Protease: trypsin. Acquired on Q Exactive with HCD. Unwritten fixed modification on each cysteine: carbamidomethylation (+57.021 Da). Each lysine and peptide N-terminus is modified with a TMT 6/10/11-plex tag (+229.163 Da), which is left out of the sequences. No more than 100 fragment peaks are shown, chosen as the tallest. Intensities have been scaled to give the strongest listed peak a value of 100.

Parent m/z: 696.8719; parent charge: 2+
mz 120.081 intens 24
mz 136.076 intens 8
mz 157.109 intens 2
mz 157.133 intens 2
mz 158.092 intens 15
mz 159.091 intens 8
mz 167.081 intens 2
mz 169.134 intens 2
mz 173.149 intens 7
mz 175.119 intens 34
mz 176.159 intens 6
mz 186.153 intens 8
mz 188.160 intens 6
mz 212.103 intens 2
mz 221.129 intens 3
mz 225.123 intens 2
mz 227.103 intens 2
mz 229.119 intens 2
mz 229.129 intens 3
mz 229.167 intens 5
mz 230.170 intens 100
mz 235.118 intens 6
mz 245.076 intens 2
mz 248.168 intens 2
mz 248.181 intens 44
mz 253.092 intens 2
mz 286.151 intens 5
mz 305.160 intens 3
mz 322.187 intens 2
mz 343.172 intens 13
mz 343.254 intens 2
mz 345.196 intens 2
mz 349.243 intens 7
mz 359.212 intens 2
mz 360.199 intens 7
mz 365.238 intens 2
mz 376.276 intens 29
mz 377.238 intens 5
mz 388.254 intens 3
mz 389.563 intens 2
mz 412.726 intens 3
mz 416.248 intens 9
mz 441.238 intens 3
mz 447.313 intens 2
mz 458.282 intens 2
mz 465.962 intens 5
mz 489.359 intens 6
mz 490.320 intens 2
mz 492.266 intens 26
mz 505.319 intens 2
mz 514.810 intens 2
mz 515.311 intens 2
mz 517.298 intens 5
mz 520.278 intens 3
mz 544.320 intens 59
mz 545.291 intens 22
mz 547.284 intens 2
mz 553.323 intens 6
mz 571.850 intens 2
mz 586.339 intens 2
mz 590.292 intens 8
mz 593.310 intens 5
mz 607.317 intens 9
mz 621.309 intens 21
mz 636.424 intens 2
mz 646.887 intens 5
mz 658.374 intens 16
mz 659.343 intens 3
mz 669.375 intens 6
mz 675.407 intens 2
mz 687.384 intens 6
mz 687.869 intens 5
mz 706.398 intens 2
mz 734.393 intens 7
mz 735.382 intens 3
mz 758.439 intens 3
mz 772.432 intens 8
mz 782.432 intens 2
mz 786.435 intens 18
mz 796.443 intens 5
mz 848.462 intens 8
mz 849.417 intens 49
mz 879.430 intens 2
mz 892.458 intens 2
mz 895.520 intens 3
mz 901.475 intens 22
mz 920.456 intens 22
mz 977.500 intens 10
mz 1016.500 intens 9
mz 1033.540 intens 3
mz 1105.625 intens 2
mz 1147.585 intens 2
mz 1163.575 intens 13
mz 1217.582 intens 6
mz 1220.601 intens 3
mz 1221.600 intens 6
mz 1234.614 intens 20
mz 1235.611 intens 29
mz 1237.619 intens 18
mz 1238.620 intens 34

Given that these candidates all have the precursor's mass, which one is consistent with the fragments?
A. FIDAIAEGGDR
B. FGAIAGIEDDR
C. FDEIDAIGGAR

Choice C, FDEIDAIGGAR.

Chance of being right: 99%
Peak identities: 120.081 -> immonium F, 157.109 -> y1-H2O+, 158.092 -> y1-NH3+, 175.119 -> y1+, 229.129 -> y2-NH3+, 230.170 -> cleaved tag, 286.151 -> y3-NH3+, 343.172 -> y4-NH3+, 349.243 -> a1+, 360.199 -> y4+, 377.238 -> b1+, 492.266 -> b2+, 544.320 -> y6+, 593.310 -> a3+, 621.309 -> b3+, 659.343 -> y7+, 687.869 -> parent-H2O++, 706.398 -> a4+, 734.393 -> b4+, 772.432 -> y8+, 849.417 -> b5+, 892.458 -> a6+, 901.475 -> y9+, 920.456 -> b6+, 1016.500 -> y10+, 1033.540 -> b7+, 1147.585 -> b9+